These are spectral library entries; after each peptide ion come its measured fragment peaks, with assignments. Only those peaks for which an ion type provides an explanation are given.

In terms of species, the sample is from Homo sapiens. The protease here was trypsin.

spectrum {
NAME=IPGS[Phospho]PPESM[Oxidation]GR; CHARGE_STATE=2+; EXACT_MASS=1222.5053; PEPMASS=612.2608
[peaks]
337.184|0.163 [b4-H3PO4]
379.177|0.040 [y3]
506.727|0.078 [y10-H3PO4²⁺]
580.260|0.076 [prec-CH4SO²⁺]
595.251|0.054 [y5]
603.740|0.045 [prec-NH3²⁺]
692.297|0.117 [y6]
758.310|0.053 [b7]
771.340|0.053 [y7-H2O]
789.353|0.393 [y7]
1013.373|0.047 [y9]
1110.431|0.440 [y10]
1223.509|1.000 [prec]
}
Assignment confidence: 99%

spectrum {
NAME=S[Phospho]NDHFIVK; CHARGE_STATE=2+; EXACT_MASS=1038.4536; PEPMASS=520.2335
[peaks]
299.102|0.094 [b3-H3PO4]
359.267|0.085 [y3]
436.153|0.124 [b4-H3PO4]
583.222|0.833 [b5-H3PO4]
643.394|0.587 [y5]
681.200|0.321 [b5]
696.309|1.000 [b6-H3PO4]
758.424|0.157 [y6]
794.283|0.154 [b6]
795.373|0.741 [b7-H3PO4]
}
Assignment confidence: 99%